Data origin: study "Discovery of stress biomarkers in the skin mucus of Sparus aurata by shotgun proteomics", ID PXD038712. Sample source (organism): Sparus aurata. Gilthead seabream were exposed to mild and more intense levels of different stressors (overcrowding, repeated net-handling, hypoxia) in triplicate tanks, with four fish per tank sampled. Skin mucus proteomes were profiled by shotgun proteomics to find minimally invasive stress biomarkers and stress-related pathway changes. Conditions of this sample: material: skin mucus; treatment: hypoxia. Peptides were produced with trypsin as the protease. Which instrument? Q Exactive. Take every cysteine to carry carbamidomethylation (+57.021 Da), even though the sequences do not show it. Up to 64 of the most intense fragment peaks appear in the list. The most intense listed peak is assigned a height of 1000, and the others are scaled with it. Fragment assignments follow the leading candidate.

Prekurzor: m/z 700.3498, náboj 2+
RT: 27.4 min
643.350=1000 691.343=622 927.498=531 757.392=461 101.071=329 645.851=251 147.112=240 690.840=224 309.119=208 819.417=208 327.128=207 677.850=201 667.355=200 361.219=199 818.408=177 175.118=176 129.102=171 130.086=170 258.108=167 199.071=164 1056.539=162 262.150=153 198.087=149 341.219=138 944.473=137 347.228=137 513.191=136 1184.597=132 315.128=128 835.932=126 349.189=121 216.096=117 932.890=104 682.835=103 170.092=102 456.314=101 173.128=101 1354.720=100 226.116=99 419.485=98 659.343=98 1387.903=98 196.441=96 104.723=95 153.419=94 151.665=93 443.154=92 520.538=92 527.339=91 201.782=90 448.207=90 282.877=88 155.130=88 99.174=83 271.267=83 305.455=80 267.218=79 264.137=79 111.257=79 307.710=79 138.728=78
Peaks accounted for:
ion	m/z
y(1) +R	175.118
y(2) +S	262.150
y(3) +V	361.219
y(6) +PNA	643.350
y(7) +N	757.392
y(9) +GL	927.498
y(10) +E	1056.539
y(11) +Q	1184.597
b(2) +QS	216.096
b(2)-18	198.087
b(2)-17	199.071
b(3)-17	327.128
b(5)-17	513.191
a(1)	101.071
p-18(2+)	691.343
QE internal	258.108
QEG internal	315.128
Assignment: QSQEGLNPNAVSR
Match probability: 99%
PTMs: none | Chemical formula: C56H94N20O22 | Monoisotopic mass: 1398.6852 Da | Bonds covered: 8 of 12 | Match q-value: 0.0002